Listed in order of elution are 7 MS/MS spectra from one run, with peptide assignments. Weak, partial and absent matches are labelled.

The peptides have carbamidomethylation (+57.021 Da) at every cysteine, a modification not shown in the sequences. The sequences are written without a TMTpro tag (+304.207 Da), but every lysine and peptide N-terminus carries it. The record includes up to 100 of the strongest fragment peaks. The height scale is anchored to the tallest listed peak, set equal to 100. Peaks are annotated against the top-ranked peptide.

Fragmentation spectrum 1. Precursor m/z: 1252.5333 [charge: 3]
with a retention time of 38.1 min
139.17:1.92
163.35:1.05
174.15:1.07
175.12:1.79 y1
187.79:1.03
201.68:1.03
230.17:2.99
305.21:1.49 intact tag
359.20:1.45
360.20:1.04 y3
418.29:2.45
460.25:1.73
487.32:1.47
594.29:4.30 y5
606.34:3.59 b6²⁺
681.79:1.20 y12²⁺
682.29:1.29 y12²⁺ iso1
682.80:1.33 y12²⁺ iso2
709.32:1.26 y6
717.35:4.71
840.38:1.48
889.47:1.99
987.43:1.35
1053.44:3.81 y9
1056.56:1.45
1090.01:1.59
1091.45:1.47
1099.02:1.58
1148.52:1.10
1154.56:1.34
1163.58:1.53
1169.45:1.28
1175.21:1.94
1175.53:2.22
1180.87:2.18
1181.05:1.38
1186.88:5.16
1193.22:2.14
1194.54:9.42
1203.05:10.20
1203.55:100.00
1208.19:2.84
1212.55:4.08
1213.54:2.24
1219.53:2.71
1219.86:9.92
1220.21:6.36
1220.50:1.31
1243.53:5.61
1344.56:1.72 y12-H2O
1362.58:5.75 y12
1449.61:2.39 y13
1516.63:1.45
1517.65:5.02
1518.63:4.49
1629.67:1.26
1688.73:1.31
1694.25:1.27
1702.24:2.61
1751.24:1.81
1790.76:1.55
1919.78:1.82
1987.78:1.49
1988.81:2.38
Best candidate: NKGTSDS(+79.97)SSGNVS(+79.97)EGESPPDSQEDSFQGR selected as M+2
P(correct): 0.10
Next best: NKGTSDSSS(+79.97)GNVS(+79.97)EGESPPDSQEDSFQGR selected as M+2 (prob. 0.10); NKGTSDSS(+79.97)SGNVS(+79.97)EGESPPDSQEDSFQGR selected as M+2 (prob. 0.10); NKGTSDS(+79.97)SS(+79.97)GNVSEGESPPDSQEDSFQGR selected as M+2 (prob. 0.05)
These differ only in where the modification sits.

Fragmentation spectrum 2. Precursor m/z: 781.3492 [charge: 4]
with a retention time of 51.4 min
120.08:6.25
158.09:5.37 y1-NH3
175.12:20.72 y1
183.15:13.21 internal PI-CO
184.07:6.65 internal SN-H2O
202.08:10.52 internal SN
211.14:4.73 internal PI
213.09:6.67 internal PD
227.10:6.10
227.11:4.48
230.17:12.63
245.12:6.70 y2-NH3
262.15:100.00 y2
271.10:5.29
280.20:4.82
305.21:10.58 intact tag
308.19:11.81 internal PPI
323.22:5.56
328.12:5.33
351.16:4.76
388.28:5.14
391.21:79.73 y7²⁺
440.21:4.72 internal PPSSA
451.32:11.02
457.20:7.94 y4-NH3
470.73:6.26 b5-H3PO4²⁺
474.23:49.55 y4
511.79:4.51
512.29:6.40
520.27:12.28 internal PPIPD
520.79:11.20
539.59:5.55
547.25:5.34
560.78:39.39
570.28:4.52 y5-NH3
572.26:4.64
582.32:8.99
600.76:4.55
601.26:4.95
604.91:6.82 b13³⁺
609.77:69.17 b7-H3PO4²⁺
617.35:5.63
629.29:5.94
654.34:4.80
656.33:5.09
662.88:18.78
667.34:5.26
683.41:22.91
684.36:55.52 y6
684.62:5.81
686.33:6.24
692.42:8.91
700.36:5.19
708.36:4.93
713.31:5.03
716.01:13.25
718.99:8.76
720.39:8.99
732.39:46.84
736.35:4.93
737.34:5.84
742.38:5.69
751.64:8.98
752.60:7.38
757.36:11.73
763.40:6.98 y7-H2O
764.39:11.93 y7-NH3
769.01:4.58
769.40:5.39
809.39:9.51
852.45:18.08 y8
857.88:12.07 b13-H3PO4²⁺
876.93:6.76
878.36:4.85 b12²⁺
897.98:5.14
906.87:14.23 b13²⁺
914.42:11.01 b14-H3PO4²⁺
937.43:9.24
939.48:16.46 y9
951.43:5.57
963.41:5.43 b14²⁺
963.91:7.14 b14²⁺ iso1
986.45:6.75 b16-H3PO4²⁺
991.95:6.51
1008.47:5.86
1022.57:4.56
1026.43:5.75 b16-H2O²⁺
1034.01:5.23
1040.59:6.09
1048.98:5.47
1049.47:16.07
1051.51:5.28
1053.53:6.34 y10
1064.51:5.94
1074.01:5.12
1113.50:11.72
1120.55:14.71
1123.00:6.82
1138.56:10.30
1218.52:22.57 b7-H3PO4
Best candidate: S(+79.97)RSRS(+79.97)PT(+79.97)PPSSAGLGSNSAPPIPDSR
P(correct): 0.40
Next best: SRS(+79.97)RS(+79.97)PT(+79.97)PPSSAGLGSNSAPPIPDSR (prob. 0.35); S(+79.97)RS(+79.97)RSPT(+79.97)PPSSAGLGSNSAPPIPDSR (prob. 0.10); S(+79.97)RS(+79.97)RS(+79.97)PTPPSSAGLGSNSAPPIPDSR (prob. 0.05)
These differ only in where the modification sits.

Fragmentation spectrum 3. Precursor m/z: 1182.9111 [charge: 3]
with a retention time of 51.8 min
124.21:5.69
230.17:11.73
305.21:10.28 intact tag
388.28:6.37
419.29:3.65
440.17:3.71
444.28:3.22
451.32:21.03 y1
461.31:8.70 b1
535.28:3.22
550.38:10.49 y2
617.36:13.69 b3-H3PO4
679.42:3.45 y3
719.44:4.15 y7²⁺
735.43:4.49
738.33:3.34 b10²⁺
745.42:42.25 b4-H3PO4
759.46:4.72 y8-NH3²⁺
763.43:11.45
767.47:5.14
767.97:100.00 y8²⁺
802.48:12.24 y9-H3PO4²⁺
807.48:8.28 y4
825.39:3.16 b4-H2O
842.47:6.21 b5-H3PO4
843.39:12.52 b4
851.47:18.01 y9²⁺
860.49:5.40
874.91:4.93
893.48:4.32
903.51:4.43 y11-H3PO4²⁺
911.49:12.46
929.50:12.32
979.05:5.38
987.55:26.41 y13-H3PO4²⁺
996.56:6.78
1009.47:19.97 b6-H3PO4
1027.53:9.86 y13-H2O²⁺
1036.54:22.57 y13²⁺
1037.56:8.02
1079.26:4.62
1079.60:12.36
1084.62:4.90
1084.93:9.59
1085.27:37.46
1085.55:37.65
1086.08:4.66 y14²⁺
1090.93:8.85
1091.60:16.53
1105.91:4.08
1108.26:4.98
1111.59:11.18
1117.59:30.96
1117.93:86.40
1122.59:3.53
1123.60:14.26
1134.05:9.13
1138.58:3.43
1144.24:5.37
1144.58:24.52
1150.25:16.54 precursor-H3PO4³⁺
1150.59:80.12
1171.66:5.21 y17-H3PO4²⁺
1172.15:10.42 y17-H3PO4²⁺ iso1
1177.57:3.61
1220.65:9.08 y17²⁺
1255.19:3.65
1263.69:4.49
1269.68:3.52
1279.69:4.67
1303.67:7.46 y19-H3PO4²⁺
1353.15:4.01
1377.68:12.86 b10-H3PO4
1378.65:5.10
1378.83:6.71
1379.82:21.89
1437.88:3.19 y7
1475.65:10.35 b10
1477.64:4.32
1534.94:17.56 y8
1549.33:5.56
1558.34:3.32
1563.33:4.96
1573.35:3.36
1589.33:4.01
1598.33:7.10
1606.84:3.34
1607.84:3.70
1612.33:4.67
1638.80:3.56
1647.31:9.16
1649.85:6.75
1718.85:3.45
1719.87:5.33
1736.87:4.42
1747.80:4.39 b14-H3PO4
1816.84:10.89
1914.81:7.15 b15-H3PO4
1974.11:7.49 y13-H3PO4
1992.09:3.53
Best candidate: RS(+79.97)SQPS(+79.97)PTAVPASDS(+79.97)PPTKQEVK
P(correct): 0.50
Next best: RSS(+79.97)QPS(+79.97)PTAVPASDS(+79.97)PPTKQEVK (prob. 0.30)
These differ only in where the modification sits.

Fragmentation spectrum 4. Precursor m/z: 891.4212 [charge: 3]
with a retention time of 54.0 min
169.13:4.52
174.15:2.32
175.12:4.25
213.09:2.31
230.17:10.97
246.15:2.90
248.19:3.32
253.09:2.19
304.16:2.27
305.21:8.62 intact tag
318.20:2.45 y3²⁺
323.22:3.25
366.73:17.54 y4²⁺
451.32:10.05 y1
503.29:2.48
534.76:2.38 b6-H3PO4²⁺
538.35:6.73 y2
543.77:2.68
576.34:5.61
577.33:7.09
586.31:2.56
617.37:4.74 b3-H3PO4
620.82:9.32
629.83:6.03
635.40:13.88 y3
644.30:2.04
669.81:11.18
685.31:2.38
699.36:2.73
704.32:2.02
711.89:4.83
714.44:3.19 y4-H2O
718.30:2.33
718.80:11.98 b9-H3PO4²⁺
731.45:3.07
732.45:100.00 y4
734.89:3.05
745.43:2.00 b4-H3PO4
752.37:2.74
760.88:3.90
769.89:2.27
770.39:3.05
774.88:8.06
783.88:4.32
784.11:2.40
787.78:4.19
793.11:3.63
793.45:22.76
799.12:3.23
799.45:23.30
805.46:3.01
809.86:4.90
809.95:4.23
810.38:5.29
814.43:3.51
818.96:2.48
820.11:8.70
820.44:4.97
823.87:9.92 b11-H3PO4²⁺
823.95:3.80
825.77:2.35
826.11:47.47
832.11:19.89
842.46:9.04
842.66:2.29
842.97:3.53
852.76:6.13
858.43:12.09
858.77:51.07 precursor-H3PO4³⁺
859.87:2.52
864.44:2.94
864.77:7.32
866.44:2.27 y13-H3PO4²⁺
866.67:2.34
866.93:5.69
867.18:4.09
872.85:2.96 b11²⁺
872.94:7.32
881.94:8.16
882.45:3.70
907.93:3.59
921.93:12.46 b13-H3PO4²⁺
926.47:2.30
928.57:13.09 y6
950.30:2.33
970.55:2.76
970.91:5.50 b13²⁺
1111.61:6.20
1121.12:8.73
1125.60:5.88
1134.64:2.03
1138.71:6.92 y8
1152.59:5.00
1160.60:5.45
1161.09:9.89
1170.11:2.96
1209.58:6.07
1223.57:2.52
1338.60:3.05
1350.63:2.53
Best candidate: S(+79.97)RSQS(+79.97)RSNS(+79.97)PLPVPPSK
P(correct): 0.30
Next best: S(+79.97)RSQSRS(+79.97)NS(+79.97)PLPVPPSK (prob. 0.25); SRS(+79.97)QS(+79.97)RSNS(+79.97)PLPVPPSK (prob. 0.15); SRS(+79.97)QSRS(+79.97)NS(+79.97)PLPVPPSK (prob. 0.15)
These differ only in where the modification sits.

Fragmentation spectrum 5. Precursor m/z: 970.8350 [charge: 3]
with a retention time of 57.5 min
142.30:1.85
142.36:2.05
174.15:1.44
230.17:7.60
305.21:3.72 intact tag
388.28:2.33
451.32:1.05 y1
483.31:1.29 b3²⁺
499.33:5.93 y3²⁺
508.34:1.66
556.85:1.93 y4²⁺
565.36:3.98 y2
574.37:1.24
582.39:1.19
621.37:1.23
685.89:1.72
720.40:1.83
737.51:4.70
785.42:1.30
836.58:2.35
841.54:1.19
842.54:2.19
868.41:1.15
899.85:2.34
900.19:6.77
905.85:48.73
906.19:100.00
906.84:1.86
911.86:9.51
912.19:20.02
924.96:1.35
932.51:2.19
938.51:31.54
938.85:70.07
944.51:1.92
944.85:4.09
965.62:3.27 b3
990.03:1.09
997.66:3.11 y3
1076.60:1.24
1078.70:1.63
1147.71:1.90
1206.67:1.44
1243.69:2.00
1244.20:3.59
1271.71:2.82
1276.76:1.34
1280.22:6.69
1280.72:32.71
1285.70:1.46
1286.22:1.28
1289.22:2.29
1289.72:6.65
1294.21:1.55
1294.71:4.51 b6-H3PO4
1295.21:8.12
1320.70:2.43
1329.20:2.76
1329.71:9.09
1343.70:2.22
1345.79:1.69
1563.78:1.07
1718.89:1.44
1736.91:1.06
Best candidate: DIKEMS(+79.97)EEM(+15.99)DKNK selected as M+1
P(correct): 0.70
Next best: DIKEM(+15.99)S(+79.97)EEMDKNK selected as M+1 (prob. 0.10)
These differ only in where the modification sits.

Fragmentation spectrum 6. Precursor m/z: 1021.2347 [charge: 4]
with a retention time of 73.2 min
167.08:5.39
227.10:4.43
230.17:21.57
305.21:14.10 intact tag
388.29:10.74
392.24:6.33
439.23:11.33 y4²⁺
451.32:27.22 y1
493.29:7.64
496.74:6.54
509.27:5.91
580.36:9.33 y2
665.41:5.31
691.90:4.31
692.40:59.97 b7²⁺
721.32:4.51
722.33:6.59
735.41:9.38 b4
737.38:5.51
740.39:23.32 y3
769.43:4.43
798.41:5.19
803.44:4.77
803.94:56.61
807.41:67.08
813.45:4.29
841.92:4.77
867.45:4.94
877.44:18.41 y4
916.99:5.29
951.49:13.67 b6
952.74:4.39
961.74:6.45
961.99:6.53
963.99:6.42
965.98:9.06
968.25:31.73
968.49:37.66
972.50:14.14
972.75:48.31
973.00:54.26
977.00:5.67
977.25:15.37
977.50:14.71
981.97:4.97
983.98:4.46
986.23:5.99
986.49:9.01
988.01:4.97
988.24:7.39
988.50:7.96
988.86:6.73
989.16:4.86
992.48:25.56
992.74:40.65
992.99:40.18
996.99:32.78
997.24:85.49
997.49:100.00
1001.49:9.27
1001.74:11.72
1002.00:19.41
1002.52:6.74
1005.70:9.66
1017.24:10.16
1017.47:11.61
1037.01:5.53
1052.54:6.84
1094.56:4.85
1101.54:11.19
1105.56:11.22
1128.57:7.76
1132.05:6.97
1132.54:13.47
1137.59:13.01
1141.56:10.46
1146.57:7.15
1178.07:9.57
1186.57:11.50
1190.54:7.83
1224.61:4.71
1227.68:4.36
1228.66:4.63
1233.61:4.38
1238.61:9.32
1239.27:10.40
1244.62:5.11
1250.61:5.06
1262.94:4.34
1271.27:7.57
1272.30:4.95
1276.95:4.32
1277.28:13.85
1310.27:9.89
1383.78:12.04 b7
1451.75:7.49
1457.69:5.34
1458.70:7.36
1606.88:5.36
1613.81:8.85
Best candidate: TTVESEKAGS(+79.97)PEAAETYPS(+79.97)SNVTVHCEK selected as M+1
P(correct): 0.25
Next best: TTVESEKAGS(+79.97)PEAAET(+79.97)YPSSNVTVHCEK selected as M+1 (prob. 0.20); TTVESEKAGS(+79.97)PEAAETYPSS(+79.97)NVTVHCEK selected as M+1 (prob. 0.15); TTVESEKAGS(+79.97)PEAAETY(+79.97)PSSNVTVHCEK selected as M+1 (prob. 0.15)
These differ only in where the modification sits.

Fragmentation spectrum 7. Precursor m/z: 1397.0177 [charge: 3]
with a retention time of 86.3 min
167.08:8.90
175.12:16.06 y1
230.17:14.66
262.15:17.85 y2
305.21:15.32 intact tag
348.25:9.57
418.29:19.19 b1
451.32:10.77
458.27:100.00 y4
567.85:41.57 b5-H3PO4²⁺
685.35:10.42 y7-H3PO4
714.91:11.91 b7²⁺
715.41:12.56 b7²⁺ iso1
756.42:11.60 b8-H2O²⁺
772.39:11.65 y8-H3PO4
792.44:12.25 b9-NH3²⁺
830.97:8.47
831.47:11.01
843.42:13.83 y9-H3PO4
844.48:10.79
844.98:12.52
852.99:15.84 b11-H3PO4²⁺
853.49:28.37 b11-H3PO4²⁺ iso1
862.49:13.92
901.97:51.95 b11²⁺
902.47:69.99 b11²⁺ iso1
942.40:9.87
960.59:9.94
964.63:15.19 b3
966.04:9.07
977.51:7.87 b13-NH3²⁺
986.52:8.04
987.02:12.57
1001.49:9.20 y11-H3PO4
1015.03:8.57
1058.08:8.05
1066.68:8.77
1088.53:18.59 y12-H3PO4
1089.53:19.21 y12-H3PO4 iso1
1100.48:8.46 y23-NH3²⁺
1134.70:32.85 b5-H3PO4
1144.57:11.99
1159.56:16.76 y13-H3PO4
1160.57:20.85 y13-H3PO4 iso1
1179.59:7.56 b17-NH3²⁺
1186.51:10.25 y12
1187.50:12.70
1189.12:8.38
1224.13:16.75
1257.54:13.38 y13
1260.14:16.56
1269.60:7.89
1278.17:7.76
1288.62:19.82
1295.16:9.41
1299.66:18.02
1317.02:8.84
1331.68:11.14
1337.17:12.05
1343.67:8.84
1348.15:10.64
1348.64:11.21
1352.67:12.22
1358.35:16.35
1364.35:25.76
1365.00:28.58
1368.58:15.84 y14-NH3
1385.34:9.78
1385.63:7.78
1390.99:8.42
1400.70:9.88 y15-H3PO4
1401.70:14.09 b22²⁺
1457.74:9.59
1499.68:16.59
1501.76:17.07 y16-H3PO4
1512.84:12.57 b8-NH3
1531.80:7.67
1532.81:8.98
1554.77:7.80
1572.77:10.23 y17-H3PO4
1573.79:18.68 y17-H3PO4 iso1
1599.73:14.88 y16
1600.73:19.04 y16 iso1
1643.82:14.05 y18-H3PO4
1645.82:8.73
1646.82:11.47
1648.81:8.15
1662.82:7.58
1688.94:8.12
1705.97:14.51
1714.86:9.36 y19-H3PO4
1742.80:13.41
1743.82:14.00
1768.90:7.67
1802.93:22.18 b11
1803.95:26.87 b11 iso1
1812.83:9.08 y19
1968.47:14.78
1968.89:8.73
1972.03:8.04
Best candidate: INKTS(+79.97)PVTASDPAGPSYAAATLQASSAASSAS(+79.97)PVSR selected as M+2
P(correct): 0.80
Next best: INKTS(+79.97)PVTASDPAGPSYAAATLQASSAASS(+79.97)ASPVSR selected as M+2 (prob. 0.15)
These differ only in where the modification sits.

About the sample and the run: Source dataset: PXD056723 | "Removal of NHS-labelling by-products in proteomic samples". The study's record names Homo sapiens and Bos taurus. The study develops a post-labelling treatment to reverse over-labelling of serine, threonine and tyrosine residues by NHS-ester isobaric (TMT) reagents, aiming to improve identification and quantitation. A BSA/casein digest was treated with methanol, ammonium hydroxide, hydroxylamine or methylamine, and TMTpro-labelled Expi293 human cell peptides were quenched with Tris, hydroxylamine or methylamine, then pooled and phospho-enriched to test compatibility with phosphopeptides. Enzymatic digestion was performed using trypsin. Acquired on Orbitrap Ascend with HCD.